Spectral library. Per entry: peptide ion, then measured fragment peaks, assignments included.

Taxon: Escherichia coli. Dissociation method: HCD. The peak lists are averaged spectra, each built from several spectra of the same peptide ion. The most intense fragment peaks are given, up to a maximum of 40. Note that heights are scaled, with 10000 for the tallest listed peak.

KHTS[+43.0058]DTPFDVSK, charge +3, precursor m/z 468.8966
101.060(3306)
110.072(3789) immonium H
111.044(7529)
120.081(1432) immonium F
129.055(7471)
129.102(6958) y(1)-H2O
130.086(2966) y(1)-NH3
136.076(1157)
143.118(4016)
147.065(1979)
147.113(5039) y(1)
173.128(2479)
175.119(1554)
216.134(1697) y(2)-H2O
217.134(2786) int PF-CO
231.124(1423)
234.145(6934) y(2)
239.114(1237) int HT
245.130(1331) int PF
306.640(1710) b(5)^2
325.648(1219)
326.142(1257)
326.655(1207)
333.214(4463) y(3)
334.654(1738)
339.647(1159)
343.166(1346)
346.685(8638) y(6)^2
348.159(2544) b(6)-H2O^2
355.166(1193)
360.155(7100) int PFD
431.232(2042)
436.231(1088)
441.172(1724)
448.241(5503) y(4)
459.226(2313) int PFDV
595.312(7607) y(5)
612.274(1387) b(5)
674.359(1187)
692.362(10000) y(6)
Confidence: 99%

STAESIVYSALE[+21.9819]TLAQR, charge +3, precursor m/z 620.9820
129.103(1752)
136.076(3003) immonium Y
143.082(3264)
145.098(720) int TA-CO
155.082(1412) int TA-H2O
157.134(906)
161.093(3821) a(2)
171.077(4448) b(2)-H2O
173.093(1194) int TA
173.129(854) int SI-CO
175.120(3696) y(1)
187.145(764) int TL-CO
189.088(2908) b(2)
201.088(1119) int AE
201.124(817) int SI
211.145(972)
215.140(1129) int TL
242.114(2559) b(3)-H2O
303.178(743) y(2)
344.184(1505)
374.215(3071) y(3)
487.300(1935) y(4)
587.299(946) y(10)^2
588.349(4636) y(5)
636.833(2043) y(11)^2
693.375(1624) y(12)^2
699.380(745)
710.337(954)
717.391(4275)
736.891(6084) y(13)^2
792.406(1168) y(14)-H2O^2
801.414(4761) y(14)^2
827.926(903) y(15)-H2O^2
828.427(1216) y(15)-H2O^2 isotope
830.476(1604)
836.932(10000) y(15)^2
942.419(831)
960.432(684)
1003.474(1780)
1031.468(1635)
Confidence: 99%

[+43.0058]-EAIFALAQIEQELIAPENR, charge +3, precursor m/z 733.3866
102.055(1039) immonium E
145.061(971) a(1)
157.133(501) int AI-CO
173.056(6138) b(1)
175.119(800) y(1)
185.129(461) int AI
200.103(807) int AQ
219.112(351) int FA
240.098(506) int EQ-H2O
243.133(298) int IE
244.092(10000) b(2)
258.108(565) int EQ
258.132(1271) y(4)^2
272.136(316) y(2)-NH3
289.162(2117) y(2)
313.187(781) int LAQ
329.183(2311) a(3)
332.197(1191) int AIF
357.177(6689) b(3)
371.194(357) int QIE
403.237(396) int AIFA
498.228(436) y(4)-NH3
500.235(414) int IEQE
504.247(3164) b(4)
515.258(9805) y(4)
575.282(2842) b(5)
586.294(9111) y(5)
688.367(1211) b(6)
699.377(5742) y(6)
759.404(842) b(7)
812.458(2363) y(7)
815.450(438)
941.505(1385) y(8)
1030.526(346)
1069.558(1088) y(9)
1198.596(1703) y(10)
1311.693(734) y(11)
Confidence: 99%